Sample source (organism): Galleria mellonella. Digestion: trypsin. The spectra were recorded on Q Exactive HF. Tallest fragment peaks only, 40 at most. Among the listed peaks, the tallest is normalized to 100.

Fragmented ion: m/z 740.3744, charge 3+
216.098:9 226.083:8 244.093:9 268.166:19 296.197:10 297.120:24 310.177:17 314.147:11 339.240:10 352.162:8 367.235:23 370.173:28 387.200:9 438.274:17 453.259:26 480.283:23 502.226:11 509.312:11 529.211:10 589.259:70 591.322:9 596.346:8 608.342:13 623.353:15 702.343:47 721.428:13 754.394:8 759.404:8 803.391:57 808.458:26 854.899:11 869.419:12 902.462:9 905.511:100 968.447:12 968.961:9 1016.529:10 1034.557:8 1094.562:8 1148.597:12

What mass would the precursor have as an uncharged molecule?
It comes to 2218.101 Da, via (m/z − 1.00728) × 3.

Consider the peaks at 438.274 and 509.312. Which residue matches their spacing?
That is a gap of 71.038, so it matches alanine (A) (residue mass 71.037).

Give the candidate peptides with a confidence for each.
APVVAANMDTTNEPSLQGLYK, probability 99%

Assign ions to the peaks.
* 310.177 = y2
* 480.283 = y4
* 608.342 = y5
* 721.428 = y6
* 808.458 = y7
* 905.511 = y8
* 453.259 = y8(2+)
* 1034.557 = y9
* 1148.597 = y10
* 268.166 = b3
* 367.235 = b4
* 438.274 = b5
* 509.312 = b6
* 623.353 = b7
* 754.394 = b8
* 869.419 = b9
* 339.240 = a4
* 216.098 = internal TN
* 226.083 = internal NE-H2O
* 244.093 = internal NE
* 296.197 = internal PVV
* 596.346 = internal PSLQGL

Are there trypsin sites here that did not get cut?
There are none.